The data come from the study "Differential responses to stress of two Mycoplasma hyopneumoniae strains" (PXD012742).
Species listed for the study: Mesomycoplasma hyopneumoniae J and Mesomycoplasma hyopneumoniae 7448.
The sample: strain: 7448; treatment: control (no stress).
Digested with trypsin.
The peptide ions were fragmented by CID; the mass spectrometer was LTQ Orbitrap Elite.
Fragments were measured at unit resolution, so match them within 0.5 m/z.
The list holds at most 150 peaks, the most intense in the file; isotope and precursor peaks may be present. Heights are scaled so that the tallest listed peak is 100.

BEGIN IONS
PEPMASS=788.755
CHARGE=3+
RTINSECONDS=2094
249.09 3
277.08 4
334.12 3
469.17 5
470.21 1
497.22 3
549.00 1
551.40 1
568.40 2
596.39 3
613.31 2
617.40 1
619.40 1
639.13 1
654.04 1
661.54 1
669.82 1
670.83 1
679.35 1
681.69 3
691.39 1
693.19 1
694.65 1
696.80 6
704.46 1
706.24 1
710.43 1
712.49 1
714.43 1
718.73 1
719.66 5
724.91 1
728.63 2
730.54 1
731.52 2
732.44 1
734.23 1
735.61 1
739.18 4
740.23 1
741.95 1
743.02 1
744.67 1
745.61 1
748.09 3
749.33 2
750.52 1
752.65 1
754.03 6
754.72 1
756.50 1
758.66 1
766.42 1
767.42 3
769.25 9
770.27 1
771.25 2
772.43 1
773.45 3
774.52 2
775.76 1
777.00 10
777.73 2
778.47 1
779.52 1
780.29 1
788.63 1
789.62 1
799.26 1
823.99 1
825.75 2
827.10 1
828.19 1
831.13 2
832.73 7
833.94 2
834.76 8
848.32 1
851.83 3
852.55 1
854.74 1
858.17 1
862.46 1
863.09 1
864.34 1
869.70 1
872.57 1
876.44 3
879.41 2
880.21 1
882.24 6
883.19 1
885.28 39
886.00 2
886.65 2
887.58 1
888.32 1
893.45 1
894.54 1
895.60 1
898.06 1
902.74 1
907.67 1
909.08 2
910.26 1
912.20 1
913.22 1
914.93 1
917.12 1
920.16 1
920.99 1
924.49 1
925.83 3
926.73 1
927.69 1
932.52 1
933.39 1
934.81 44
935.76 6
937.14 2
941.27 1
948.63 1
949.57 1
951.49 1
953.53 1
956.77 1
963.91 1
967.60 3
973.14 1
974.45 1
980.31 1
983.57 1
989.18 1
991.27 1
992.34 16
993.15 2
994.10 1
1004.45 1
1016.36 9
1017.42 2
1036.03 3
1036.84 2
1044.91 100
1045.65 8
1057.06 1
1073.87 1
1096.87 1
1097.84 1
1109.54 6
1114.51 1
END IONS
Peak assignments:
m/z 719.66: y13^2+
m/z 834.76: y15^2+ +TE
m/z 885.28: y16^2+ +T
m/z 934.81: y17^2+ +V
m/z 1016.36: y18^2+ +Y
m/z 1044.91: y19^2+ +G
m/z 277.08: b2 +FE
m/z 334.12: b3 +G
m/z 497.22: b4 +Y
m/z 596.39: b5 +V
Best hit: FEGYVTTEVLEGHLKNSKLIS
Certainty: 99%
Modifications: none; Chemical formula: C107H170N26O34; Monoisotopic mass: 2363.2373 Da; Cleavages seen: 6 of 20; Protein match: Putative thioredoxin (MHJ_0380, Q4A9V3); Protein's organism: Mesomycoplasma hyopneumoniae